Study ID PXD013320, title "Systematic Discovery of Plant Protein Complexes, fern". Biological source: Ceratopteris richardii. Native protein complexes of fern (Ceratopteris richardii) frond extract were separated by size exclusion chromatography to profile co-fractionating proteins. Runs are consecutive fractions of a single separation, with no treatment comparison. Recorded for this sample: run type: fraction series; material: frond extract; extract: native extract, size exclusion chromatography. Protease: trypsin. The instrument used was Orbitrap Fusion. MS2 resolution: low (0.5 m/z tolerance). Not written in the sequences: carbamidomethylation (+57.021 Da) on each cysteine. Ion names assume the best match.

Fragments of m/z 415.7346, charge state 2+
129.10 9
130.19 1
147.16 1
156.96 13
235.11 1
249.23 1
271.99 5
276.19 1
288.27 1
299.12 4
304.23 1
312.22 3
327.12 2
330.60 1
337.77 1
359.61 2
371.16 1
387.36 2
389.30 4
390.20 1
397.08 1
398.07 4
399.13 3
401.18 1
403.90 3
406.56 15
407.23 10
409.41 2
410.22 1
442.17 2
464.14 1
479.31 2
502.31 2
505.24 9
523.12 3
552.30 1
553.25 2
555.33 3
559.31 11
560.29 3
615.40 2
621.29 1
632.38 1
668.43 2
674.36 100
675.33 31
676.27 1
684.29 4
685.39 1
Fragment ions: y3 +LEK at 389.30 | y5 +GL at 559.31 | y6 +D at 674.36 | b2 +GV at 156.96 | b3 +D at 271.99 | b5 +GL at 442.17 | b6 +L at 555.33 | b7 +E at 684.29 | a2 or y1-H2O at 129.10 | parent-H2O++ at 406.56 | y3 isotope at 390.20 | y5 isotope at 560.29 | y6 isotope at 675.33 | b7 isotope at 685.39
Candidate sequences:
- GVDGLLEK, 0.99
Error: +0.1 ppm; Explained intensity: 72%; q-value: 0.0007; Taxon: Ceratopteris richardii; Neutral mass: 829.455 Da; Residues whose order the peaks leave open: G1-V2, G4-L5